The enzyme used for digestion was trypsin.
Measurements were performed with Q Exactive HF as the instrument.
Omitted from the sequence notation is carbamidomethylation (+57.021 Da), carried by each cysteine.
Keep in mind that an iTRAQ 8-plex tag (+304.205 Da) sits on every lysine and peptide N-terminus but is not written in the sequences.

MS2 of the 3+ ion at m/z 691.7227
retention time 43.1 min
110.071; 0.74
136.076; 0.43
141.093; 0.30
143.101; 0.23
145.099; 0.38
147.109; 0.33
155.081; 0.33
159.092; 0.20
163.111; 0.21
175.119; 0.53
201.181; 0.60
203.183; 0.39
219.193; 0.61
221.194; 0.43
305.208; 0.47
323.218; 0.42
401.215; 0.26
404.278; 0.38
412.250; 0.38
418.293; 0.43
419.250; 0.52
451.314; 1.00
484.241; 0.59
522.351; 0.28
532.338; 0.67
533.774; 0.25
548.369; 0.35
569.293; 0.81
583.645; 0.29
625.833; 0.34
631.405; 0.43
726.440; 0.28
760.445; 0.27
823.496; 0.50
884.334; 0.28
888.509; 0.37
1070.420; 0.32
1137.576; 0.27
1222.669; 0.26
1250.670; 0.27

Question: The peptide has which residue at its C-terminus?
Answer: Lysine [K].

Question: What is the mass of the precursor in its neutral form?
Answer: It comes to 2072.146 Da, via (m/z − 1.00728) × 3.

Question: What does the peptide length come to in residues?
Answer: It contains 13 residues.

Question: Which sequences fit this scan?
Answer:
1. FERDDVALPGFAK (confident, 99%)

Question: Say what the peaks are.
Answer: y1+ = 451.314; y2+ = 522.351; y4+ = 726.440; y5+ = 823.496; y5++ = 412.250; b5++ = 484.241; b6++ = 533.774; b7+ = 1137.576; b7++ = 569.293; b8+ = 1250.670; b8++ = 625.833; a8+ = 1222.669; intact tag = 305.208

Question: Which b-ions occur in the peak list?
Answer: b5, b6, b7 and b8.

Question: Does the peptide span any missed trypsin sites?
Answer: 1, located after R3.

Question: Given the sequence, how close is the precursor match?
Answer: Calc. m/z 691.7245, error -2.6 ppm.

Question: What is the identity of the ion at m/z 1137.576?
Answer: Ion: b7+. m/z: 1137.576. Corresponds to the first 7 residues (FERDDVA), charge 1+.